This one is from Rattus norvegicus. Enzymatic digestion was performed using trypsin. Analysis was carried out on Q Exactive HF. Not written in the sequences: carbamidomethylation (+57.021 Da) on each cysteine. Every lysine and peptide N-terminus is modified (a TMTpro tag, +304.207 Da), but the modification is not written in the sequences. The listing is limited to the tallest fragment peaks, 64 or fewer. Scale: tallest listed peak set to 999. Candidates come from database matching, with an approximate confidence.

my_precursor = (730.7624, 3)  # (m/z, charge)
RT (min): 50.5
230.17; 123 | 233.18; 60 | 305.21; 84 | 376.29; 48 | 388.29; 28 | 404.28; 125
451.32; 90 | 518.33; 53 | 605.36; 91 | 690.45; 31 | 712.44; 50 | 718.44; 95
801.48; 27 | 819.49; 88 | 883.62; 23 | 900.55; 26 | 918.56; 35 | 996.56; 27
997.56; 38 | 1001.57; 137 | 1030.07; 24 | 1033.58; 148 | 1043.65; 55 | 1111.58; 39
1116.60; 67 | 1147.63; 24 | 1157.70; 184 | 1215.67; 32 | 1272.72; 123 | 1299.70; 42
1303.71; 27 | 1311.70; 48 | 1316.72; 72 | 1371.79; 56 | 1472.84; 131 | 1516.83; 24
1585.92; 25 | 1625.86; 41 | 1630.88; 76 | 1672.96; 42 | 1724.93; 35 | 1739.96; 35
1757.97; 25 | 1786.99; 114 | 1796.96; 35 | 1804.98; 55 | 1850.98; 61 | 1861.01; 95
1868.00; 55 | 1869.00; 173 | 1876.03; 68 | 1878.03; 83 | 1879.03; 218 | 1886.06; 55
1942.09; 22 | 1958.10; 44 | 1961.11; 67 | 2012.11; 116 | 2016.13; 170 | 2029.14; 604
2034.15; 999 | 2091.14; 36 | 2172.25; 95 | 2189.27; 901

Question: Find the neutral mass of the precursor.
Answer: 2189.265 Da, found by subtracting 1.00728 from the m/z and multiplying the difference by 3.

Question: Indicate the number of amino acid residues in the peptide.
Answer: A total of 11 residues.

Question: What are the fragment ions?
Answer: y1 (451.32) | y2 (883.62) | y3 (1043.65) | y4 (1157.70) | y5 (1272.72) | y6 (1371.79) | y7 (1472.84) | y8 (1585.92) | y9 (1672.96) | y10 (1786.99) | b1 (404.28) | b2 (518.33) | b3 (605.36) | b4 (718.44) | b5 (819.49) | b6 (918.56) | b7 (1033.58) | b8 (1147.63) | b10 (1739.96) | b5-H2O (801.48) | b6-H2O (900.55) | a1 (376.29) | a4 (690.45) | whole tag (305.21)

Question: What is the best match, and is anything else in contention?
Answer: VNSITVDNCKK
Chance of being right: 99%

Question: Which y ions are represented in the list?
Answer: y1, y2, y3, y4, y5, y6, y7, y8, y9 and y10.